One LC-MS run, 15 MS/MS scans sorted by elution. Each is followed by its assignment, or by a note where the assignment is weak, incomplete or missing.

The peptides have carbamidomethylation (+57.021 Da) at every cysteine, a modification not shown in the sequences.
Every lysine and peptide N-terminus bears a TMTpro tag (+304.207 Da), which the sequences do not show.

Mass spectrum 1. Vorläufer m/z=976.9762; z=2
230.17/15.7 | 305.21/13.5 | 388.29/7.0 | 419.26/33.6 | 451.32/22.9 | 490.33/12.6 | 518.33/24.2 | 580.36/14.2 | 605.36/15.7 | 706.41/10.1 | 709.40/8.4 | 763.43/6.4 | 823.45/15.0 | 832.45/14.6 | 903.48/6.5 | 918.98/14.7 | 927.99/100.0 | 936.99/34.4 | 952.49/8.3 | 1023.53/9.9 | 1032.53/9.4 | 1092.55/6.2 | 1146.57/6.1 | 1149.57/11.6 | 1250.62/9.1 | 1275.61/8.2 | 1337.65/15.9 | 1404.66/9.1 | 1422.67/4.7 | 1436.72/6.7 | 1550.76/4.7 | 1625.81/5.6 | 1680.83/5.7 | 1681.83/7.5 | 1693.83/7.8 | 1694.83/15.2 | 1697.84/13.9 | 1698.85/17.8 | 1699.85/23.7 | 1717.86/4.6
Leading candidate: NVSTGS[Phospho]AENEEK (very strong)
Molecular formula: C65[13C]14H132N17[15N]4O33P; Intensity explained: 69%; Bond coverage: 11 of 11
Assignments:
whole tag: 305.21
b1: 419.26
y1: 451.32
a2: 490.33
b2: 518.33
y2: 580.36
b3: 605.36
b4: 706.41
y3: 709.40
b5: 763.43
y4: 823.45
b6-H3PO4: 832.45
b7-H3PO4: 903.48
parent-H3PO4²⁺: 927.99
y5: 952.49
y6: 1023.53
b8-H3PO4: 1032.53
y7-H3PO4: 1092.55
b9-H3PO4: 1146.57
y8-H3PO4: 1149.57
y9-H3PO4: 1250.62
b10-H3PO4: 1275.61
y10-H3PO4: 1337.65
b11-H3PO4: 1404.66
y11-H3PO4: 1436.72

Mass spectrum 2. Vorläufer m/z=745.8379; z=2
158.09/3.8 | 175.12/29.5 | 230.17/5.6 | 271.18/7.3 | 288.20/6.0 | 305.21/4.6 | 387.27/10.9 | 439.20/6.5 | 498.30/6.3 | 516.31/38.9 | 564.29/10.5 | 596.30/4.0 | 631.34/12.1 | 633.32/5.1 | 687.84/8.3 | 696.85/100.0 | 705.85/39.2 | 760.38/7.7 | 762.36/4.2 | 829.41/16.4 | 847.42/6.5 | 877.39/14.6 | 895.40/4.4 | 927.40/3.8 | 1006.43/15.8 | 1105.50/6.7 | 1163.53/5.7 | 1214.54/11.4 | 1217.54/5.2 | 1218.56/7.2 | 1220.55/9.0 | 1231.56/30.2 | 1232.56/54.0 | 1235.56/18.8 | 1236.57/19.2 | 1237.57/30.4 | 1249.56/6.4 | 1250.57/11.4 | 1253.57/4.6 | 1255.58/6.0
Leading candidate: GSDS[Phospho]EDEVLR (very strong)
Molecular formula: C51[13C]7H97N14[15N]2O27P; Intensity explained: 50%; Bond coverage: 7 of 9; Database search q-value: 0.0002
Assignments:
y1-NH3: 158.09
y1: 175.12
y2-NH3: 271.18
y2: 288.20
whole tag: 305.21
y3: 387.27
y4-H2O: 498.30
y4: 516.31
b3: 564.29
y5: 631.34
b4-H3PO4: 633.32
parent-H3PO4²⁺: 696.85
y6: 760.38
b5-H3PO4: 762.36
y7-H3PO4: 829.41
b6-H3PO4: 877.39
b7-H3PO4: 1006.43
b8-H3PO4: 1105.50

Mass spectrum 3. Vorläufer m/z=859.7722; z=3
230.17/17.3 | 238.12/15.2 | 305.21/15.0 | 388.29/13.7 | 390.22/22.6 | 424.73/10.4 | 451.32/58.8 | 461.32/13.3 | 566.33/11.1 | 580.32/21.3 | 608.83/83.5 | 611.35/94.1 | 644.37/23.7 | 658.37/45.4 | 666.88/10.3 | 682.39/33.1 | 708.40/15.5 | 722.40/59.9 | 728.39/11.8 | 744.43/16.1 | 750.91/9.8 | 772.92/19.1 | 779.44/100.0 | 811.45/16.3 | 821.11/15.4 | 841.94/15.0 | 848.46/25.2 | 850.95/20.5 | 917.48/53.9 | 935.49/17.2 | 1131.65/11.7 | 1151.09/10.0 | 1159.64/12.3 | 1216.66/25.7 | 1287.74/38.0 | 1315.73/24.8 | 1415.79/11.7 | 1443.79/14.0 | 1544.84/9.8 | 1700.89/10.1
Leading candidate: RGPEVTSQGVQTSS[Phospho]PACK (very strong)
Molecular formula: C92[13C]14H180N27[15N]4O38PS; Intensity explained: 77%; Bond coverage: 11 of 17
Assignments:
whole tag: 305.21
y4²⁺: 390.22
y5-H3PO4²⁺: 424.73
y1: 451.32
b1: 461.32
b8²⁺: 580.32
b9²⁺: 608.83
y2: 611.35
b10²⁺: 658.37
y3: 682.39
b11²⁺: 722.40
b4: 744.43
b12²⁺: 772.92
y4: 779.44
y5-H3PO4: 848.46
b14-H3PO4²⁺: 850.95
y6-H3PO4: 935.49
a8: 1131.65
b8: 1159.64
b9: 1216.66
a10: 1287.74
b10: 1315.73
a11: 1415.79
b11: 1443.79
b12: 1544.84
b14-H3PO4: 1700.89

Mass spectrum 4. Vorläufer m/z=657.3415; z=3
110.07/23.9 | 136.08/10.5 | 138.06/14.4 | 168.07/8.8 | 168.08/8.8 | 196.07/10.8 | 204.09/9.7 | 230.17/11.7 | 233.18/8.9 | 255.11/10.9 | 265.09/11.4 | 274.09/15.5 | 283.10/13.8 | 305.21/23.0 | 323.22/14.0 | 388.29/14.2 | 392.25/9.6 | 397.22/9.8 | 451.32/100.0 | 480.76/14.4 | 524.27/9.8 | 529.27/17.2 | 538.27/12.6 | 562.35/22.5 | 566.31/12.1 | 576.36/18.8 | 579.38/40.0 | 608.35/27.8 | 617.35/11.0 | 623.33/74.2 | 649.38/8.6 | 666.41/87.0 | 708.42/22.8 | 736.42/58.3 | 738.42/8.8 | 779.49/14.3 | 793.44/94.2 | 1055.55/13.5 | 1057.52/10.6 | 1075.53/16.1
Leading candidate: SSSGLGSS[Phospho]GSLSQK (weak) / SSSGLGSSGS[Phospho]LSQK (very weak) / SSSGLGS[Phospho]SGSLSQK (very weak)
Assignments, assuming the first:
whole tag: 305.21
b1: 392.25
y1: 451.32
y2-NH3: 562.35
b3: 566.31
y2: 579.38
b4: 623.33
y3-NH3: 649.38
y3: 666.41
a5: 708.42
b5: 736.42
y4: 779.49
b6: 793.44

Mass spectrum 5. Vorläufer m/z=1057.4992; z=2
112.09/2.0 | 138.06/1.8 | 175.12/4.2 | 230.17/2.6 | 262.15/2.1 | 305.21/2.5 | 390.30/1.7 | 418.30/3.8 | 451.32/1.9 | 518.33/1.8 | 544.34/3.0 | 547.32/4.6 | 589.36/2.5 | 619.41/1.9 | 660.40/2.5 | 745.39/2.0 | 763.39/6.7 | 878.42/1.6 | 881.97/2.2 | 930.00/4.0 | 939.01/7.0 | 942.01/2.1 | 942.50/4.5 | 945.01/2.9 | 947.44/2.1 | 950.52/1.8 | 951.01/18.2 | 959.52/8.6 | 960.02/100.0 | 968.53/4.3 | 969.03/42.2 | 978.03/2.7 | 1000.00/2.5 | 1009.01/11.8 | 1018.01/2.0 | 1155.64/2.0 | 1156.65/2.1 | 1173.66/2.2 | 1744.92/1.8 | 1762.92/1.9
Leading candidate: LGS[Phospho]LSARS[Phospho]DSEATISR (moderate) / LGSLS[Phospho]ARS[Phospho]DSEATISR (very weak) / LGS[Phospho]LS[Phospho]ARSDSEATISR (very weak) / LGS[Phospho]LSARSDS[Phospho]EATISR (very weak)
Assignments, assuming the first:
Imm-R-NH3: 112.09
y1: 175.12
y2: 262.15
whole tag: 305.21
a1: 390.30
b1: 418.30
b3-H3PO4: 544.34
y5: 547.32
y7-H2O: 745.39
y7: 763.39
y8: 878.42
y9-H3PO4: 947.44

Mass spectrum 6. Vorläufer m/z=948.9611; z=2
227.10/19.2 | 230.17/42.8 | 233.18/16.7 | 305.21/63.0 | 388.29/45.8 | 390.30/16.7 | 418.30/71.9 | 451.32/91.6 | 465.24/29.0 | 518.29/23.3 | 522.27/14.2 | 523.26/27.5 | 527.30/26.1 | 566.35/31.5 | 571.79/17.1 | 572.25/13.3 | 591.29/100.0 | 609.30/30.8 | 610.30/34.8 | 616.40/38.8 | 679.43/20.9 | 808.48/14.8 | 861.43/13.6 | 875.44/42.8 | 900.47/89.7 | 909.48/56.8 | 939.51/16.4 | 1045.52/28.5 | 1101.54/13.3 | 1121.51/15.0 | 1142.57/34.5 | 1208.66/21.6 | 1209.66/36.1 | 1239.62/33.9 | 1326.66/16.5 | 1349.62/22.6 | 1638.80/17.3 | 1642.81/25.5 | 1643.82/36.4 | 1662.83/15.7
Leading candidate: CGS[Phospho]PTAMEIDK (strong) / CGSPT[Phospho]AMEIDK (very weak)
Molecular formula: C64[13C]14H132N15[15N]4O28PS2; Intensity explained: 30%; Bond coverage: 8 of 10; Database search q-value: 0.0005
Assignments, assuming the first:
whole tag: 305.21
y1: 451.32
b1: 465.24
b2: 522.27
y2: 566.35
b3-H3PO4: 591.29
y3: 679.43
y4: 808.48
y5: 939.51
y8: 1208.66

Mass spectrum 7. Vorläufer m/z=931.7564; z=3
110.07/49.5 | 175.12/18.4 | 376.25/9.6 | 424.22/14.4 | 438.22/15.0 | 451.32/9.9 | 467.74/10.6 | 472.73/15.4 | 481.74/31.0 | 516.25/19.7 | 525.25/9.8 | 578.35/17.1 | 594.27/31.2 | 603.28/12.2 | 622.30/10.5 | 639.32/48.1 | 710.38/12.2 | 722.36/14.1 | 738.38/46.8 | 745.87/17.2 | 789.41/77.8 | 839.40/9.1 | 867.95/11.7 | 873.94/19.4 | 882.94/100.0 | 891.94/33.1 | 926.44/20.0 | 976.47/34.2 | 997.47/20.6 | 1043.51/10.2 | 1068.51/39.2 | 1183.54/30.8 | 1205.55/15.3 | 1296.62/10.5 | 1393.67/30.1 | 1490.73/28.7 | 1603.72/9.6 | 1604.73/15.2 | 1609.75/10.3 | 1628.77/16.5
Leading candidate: TATCHSSSS[Phospho]PPIDAASAEPYGFR (weak) / TATCHS[Phospho]SSSPPIDAASAEPYGFR (very weak) / TATCHSS[Phospho]SSPPIDAASAEPYGFR (very weak) / TATCHSSS[Phospho]SPPIDAASAEPYGFR (very weak)
Assignments, assuming the first:
Imm-H: 110.07
y1: 175.12
b5²⁺: 438.22
b6-H2O²⁺: 472.73
b6²⁺: 481.74
b7-H2O²⁺: 516.25
b7²⁺: 525.25
b3: 578.35
b9-H3PO4²⁺: 603.28
y5-NH3: 622.30
y5: 639.32
a4: 710.38
b4: 738.38
y14²⁺: 745.87
y7: 839.40
y8: 926.44
y9: 997.47
y10: 1068.51
y11: 1183.54
b9-H3PO4: 1205.55
y12: 1296.62
y13: 1393.67
y14: 1490.73

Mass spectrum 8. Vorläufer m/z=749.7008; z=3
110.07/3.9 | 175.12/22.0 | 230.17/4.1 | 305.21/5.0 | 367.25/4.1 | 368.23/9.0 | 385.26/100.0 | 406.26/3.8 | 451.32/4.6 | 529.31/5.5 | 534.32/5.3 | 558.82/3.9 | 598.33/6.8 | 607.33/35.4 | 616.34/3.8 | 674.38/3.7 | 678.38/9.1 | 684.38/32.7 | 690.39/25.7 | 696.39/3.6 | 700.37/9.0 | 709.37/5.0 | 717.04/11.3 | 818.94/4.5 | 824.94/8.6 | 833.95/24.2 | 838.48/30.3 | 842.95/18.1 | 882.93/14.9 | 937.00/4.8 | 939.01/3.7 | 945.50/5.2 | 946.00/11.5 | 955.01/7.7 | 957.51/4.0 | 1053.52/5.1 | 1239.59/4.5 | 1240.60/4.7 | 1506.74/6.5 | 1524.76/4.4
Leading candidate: TQLS[Phospho]QGRSS[Phospho]PQLDPLR (moderate) / TQLS[Phospho]QGRS[Phospho]SPQLDPLR (very weak) / TQLSQGRS[Phospho]S[Phospho]PQLDPLR (very weak)
Assignments, assuming the first:
y1: 175.12
whole tag: 305.21
y3-NH3: 368.23
y3: 385.26
b1: 406.26
b7-H3PO4²⁺: 529.31
b2: 534.32
parent-H3PO4³⁺: 717.04
y7: 838.48
b13-H3PO4²⁺: 882.93

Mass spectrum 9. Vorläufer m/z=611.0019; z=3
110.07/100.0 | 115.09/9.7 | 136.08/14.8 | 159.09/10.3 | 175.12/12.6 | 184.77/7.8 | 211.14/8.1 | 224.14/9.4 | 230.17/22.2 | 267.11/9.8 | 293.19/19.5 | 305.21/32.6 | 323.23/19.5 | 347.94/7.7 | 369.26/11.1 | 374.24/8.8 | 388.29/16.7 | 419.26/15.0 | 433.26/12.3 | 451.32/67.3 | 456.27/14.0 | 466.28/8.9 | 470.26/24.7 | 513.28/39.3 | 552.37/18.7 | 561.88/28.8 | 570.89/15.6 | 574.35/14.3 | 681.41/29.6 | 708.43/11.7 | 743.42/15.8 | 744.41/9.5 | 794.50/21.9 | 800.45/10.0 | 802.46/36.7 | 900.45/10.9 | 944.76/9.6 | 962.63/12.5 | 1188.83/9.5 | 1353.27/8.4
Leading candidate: S[Phospho]LSVEHLETK (moderate) / SLS[Phospho]VEHLETK (very weak)
Assignments, assuming the first:
Imm-H: 110.07
internal EH: 267.11
whole tag: 305.21
y1: 451.32
y5²⁺: 466.28
b6-H3PO4²⁺: 470.26
y2: 552.37
b3-H3PO4: 574.35
y3: 681.41
y4: 794.50
b5-H3PO4: 802.46
b5: 900.45

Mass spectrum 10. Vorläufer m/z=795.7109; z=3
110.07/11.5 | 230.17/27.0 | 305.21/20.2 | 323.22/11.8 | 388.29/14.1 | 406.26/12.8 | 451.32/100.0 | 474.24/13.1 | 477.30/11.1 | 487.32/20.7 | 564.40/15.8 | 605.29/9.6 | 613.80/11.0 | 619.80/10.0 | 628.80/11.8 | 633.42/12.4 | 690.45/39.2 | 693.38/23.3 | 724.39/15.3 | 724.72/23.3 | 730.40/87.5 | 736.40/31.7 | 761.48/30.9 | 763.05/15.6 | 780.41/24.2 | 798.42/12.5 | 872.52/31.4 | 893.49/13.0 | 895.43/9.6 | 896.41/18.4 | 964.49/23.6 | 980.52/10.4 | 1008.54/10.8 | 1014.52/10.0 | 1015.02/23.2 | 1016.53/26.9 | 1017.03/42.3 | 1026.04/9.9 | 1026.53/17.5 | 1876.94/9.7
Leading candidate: CTNSEVTVQPS[Phospho]PYLSYR (weak)
Assignments:
whole tag: 305.21
parent-H3PO4³⁺: 763.05
y6-H2O: 780.41
y6: 798.42
b5: 896.41
y8-H3PO4: 964.49

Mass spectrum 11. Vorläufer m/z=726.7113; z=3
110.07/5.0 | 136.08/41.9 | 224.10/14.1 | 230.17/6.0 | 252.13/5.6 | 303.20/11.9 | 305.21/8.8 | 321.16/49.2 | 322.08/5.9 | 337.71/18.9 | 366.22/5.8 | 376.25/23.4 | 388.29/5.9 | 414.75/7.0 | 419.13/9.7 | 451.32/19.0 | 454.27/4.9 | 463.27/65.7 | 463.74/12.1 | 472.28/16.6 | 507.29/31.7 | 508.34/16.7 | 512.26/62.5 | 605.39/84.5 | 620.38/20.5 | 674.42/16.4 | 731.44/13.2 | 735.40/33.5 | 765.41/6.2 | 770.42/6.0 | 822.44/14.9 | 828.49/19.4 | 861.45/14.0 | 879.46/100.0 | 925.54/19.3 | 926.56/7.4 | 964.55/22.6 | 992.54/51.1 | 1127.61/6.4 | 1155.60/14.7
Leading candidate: AMLDSGIYPPGS[Phospho]PGK (very strong)
Molecular formula: C82[13C]14H155N18[15N]4O30PS; Intensity explained: 87%; Bond coverage: 12 of 14; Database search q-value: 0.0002
Assignments:
Imm-Y: 136.08
internal PPG: 252.13
y3²⁺: 303.20
whole tag: 305.21
internal PGS[Phospho]: 322.08
y4-H3PO4²⁺: 337.71
y5-H3PO4²⁺: 366.22
b1: 376.25
y6-H3PO4²⁺: 414.75
internal PPGS[Phospho]: 419.13
y1: 451.32
y7-H3PO4²⁺: 463.27
y6²⁺: 463.74
b2: 507.29
y2: 508.34
y7²⁺: 512.26
y3: 605.39
b3: 620.38
y4-H3PO4: 674.42
y5-H3PO4: 731.44
b4: 735.40
b5: 822.44
y6-H3PO4: 828.49
b6-H2O: 861.45
b6: 879.46
y7-H3PO4: 925.54
a7: 964.55
b7: 992.54
a8: 1127.61
b8: 1155.60

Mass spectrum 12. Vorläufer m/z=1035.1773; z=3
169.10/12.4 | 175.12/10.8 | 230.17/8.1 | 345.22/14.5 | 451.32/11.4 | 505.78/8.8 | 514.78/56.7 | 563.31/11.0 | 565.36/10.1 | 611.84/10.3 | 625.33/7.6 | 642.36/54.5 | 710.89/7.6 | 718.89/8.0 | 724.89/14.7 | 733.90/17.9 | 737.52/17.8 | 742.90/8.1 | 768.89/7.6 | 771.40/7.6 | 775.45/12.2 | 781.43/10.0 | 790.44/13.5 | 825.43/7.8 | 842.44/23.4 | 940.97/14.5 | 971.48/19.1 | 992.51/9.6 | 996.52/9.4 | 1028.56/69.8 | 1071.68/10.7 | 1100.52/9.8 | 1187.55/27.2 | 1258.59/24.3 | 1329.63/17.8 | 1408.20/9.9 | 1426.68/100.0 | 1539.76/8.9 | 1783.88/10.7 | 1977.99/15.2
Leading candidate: WQRPSS[Phospho]PPPFLPAASEEAEPAEGLR (strong) / WQRPS[Phospho]SPPPFLPAASEEAEPAEGLR (very weak)
Molecular formula: C130[13C]7H209N34[15N]2O44P; Intensity explained: 78%; Bond coverage: 16 of 24; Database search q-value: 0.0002
Assignments, assuming the first:
internal PA: 169.10
y1: 175.12
y3: 345.22
b6-H3PO4²⁺: 514.78
b7-H3PO4²⁺: 563.31
b8-H3PO4²⁺: 611.84
y6-NH3: 625.33
y6: 642.36
b10-H3PO4²⁺: 733.90
y7: 771.40
b3: 775.45
b11-H3PO4²⁺: 790.44
y8: 842.44
y18²⁺: 940.97
y9: 971.48
b6-H3PO4: 1028.56
y10: 1100.52
y11: 1187.55
y12: 1258.59
y13: 1329.63
y14: 1426.68
y15: 1539.76
y17: 1783.88
y19: 1977.99

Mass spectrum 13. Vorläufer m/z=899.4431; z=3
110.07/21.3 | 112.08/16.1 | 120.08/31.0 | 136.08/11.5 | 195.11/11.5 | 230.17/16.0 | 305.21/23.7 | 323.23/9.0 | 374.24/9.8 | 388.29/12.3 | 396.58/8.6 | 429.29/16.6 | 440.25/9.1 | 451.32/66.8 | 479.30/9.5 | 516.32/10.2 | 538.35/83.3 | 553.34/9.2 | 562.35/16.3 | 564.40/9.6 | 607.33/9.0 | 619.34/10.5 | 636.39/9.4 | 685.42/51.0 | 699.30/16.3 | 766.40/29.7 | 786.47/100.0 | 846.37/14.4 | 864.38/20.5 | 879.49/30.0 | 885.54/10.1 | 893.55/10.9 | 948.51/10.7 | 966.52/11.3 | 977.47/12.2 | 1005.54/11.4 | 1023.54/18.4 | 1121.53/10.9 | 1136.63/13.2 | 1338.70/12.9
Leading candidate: S[Phospho]SGTFLSGLSDCTNVTFSK (moderate) / SS[Phospho]GTFLSGLSDCTNVTFSK (very weak)
Assignments, assuming the first:
Imm-F: 120.08
whole tag: 305.21
y1: 451.32
y2: 538.35
b4-H3PO4: 619.34
y3: 685.42
b4-H2O: 699.30
b5-H3PO4: 766.40
y4: 786.47
b5-H2O: 846.37
b5: 864.38
b6-H3PO4: 879.49
y5: 885.54
b7-H3PO4: 966.52
b6: 977.47
b8-H3PO4: 1023.54
b8: 1121.53
b9-H3PO4: 1136.63
b11-H3PO4: 1338.70

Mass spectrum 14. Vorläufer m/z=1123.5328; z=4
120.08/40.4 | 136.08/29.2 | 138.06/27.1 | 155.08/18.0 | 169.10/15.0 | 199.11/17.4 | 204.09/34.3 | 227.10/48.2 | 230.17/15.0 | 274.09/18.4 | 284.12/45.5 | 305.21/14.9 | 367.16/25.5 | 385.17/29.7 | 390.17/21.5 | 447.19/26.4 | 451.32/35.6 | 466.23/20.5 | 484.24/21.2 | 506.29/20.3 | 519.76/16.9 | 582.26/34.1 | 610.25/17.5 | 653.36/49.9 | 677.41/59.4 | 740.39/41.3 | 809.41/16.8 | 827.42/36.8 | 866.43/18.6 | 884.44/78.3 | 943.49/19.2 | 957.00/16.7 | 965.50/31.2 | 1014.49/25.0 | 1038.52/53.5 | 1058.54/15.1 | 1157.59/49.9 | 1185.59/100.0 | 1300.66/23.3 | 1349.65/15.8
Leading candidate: SNFSSGPGFPEYGYPADTVWPAMEQVSSRPTS[Phospho]PEK (moderate) / SNFSSGPGFPEYGYPADTVWPAMEQVSS[Phospho]RPTSPEK (very weak) / SNFSSGPGFPEYGYPADTVWPAMEQVS[Phospho]SRPTSPEK (very weak)
Assignments, assuming the first:
Imm-F: 120.08
Imm-Y: 136.08
internal GP: 155.08
internal PA: 169.10
internal PT: 199.11
internal PE: 227.10
internal PAD: 284.12
whole tag: 305.21
internal PADT: 385.17
internal PEY: 390.17
internal PEYG: 447.19
y1: 451.32
internal PADTV: 484.24
b2: 506.29
internal PEYGY: 610.25
b3: 653.36
y3: 677.41
b4: 740.39
b5-H2O: 809.41
b5: 827.42
b6-H2O: 866.43
b6: 884.44
y15-H3PO4²⁺: 965.50
y15²⁺: 1014.49
b8: 1038.52
y16-H3PO4²⁺: 1058.54
a9: 1157.59
b9: 1185.59

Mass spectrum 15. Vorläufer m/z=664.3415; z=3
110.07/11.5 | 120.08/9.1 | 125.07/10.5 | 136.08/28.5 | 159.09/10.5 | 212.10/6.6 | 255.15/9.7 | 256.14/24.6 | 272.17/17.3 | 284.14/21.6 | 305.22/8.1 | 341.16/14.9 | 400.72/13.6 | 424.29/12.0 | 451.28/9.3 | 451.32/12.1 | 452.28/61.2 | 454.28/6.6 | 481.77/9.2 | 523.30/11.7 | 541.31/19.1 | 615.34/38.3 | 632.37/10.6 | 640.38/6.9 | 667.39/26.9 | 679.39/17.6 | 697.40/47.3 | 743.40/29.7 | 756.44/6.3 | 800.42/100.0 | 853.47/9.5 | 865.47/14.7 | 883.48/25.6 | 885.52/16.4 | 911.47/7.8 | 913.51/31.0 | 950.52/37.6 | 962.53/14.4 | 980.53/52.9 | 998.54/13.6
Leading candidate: FYQGLPWGVSS[Phospho]LPR (strong) / FYQGLPWGVS[Phospho]SLPR (very weak)
Molecular formula: C85[13C]7H137N20[15N]2O25P; Intensity explained: 71%; Bond coverage: 6 of 13
Assignments, assuming the first:
Imm-F: 120.08
Imm-Y: 136.08
Imm-W: 159.09
y2-NH3: 255.15
internal PW-CO: 256.14
y2: 272.17
internal PW: 284.14
whole tag: 305.22
internal PWG: 341.16
a1: 424.29
b1: 452.28
y4-H3PO4: 454.28
y5-H3PO4: 541.31
b2: 615.34
y6-H3PO4: 640.38
y7-H3PO4: 697.40
b3: 743.40
b4: 800.42
y8-H3PO4: 883.48
a5: 885.52
b5: 913.51
y9-H3PO4: 980.53

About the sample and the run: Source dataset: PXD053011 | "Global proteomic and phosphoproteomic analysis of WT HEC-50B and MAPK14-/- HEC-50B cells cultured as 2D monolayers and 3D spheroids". Sample: Homo sapiens. Conditions of this sample: strain: HEC-50B; material: cells; time: 12 days culture; extract: phosphopeptides (Fe-NTA enrichment); mixed conditions: wild type and MAPK14 knockout, 2D monolayer and 3D spheroid; fraction: 1. Cleavage enzyme: trypsin. Acquisition: HCD on Orbitrap Exploris 480.